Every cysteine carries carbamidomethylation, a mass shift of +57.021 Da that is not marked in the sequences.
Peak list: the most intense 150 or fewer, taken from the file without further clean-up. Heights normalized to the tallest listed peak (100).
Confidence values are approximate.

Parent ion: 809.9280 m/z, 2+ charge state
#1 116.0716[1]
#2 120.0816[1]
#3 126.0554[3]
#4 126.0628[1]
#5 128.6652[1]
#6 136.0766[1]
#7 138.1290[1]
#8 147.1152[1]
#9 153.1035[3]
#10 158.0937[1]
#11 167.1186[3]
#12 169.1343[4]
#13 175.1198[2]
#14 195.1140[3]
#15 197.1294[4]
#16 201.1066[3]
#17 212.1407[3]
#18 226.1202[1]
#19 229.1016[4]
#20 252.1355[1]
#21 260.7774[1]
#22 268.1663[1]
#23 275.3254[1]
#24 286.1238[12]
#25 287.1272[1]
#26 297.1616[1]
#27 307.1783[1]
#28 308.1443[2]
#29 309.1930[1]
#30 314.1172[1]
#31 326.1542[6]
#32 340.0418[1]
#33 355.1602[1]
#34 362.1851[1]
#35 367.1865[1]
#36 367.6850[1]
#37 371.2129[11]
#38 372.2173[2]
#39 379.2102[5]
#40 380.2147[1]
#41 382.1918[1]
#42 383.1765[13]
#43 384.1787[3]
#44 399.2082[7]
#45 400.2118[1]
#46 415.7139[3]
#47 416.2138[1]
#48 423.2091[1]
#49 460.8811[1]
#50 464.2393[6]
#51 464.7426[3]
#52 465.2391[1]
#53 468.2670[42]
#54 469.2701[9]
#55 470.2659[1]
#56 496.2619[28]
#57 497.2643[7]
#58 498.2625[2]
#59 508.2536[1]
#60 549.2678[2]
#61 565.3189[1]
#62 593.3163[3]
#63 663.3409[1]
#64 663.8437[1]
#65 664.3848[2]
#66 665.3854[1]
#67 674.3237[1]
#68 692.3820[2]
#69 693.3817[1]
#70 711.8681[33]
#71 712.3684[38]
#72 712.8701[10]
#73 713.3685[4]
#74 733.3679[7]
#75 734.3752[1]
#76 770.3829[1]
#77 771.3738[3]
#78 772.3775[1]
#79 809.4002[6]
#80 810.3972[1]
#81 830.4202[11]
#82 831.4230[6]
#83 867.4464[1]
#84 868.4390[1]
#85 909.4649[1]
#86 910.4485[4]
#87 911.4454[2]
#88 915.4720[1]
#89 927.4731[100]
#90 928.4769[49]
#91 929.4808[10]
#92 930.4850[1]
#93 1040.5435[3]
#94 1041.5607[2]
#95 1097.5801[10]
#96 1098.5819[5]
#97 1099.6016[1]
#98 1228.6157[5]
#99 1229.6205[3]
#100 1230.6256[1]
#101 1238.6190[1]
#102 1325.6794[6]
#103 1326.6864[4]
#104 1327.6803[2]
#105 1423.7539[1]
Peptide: PVPPMGLPPPQEFGR
Conf.: 99%
Mods: none
Molecular formula: C75H115N19O19S
Calculated mass: 1617.8337 Da
Matched intensity: 80%
Residues the ladder does not order: P1-V2, G6-L7, P10-Q11, F13-G14
Fragment assignments:
- 120.0816: F immonium
- 158.0937: y1-NH3
- 167.1186: internal PP-CO
- 169.1343: a2
- 175.1198: y1
- 195.1140: internal PP
- 197.1294: b2
- 201.1066: internal PM-CO
- 226.1202: internal PQ
- 229.1016: internal PM
- 268.1663: internal GLP
- 286.1238: internal PMG
- 287.1272: internal PMG iso1
- 326.1542: internal PPM
- 355.1602: internal PQE
- 362.1851: y3-NH3
- 379.2102: y3
- 380.2147: y3 iso1
- 383.1765: internal PPMG
- 384.1787: internal PPMG iso1
- 399.2082: internal PMGL
- 400.2118: internal PMGL iso1
- 415.7139: y7++
- 416.2138: y7++ iso1
- 464.2393: y8++
- 464.7426: y8++ iso1
- 496.2619: internal PPMGL
- 497.2643: internal PPMGL iso1
- 508.2536: y4
- 549.2678: internal PPPQE
- 593.3163: internal PPMGLP
- 663.3409: y12++
- 663.8437: y12++ iso1
- 664.3848: a7
- 665.3854: a7 iso1
- 692.3820: b7
- 693.3817: b7 iso1
- 711.8681: y13++
- 712.3684: y13++ iso1
- 712.8701: y13++ iso2
- 713.3685: y13++ iso3
- 733.3679: y6
- 734.3752: y6 iso1
- 830.4202: y7
- 831.4230: y7 iso1
- 909.4649: y8-H2O
- 910.4485: y8-NH3
- 911.4454: y8-NH3 iso1
- 927.4731: y8
- 928.4769: y8 iso1
- 929.4808: y8 iso2
- 930.4850: y8 iso3
- 1097.5801: y10
- 1098.5819: y10 iso1
- 1228.6157: y11
- 1229.6205: y11 iso1
- 1230.6256: y11 iso2
- 1325.6794: y12
- 1326.6864: y12 iso1
- 1327.6803: y12 iso2

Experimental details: The material is from Homo sapiens. Fragmentation: HCD.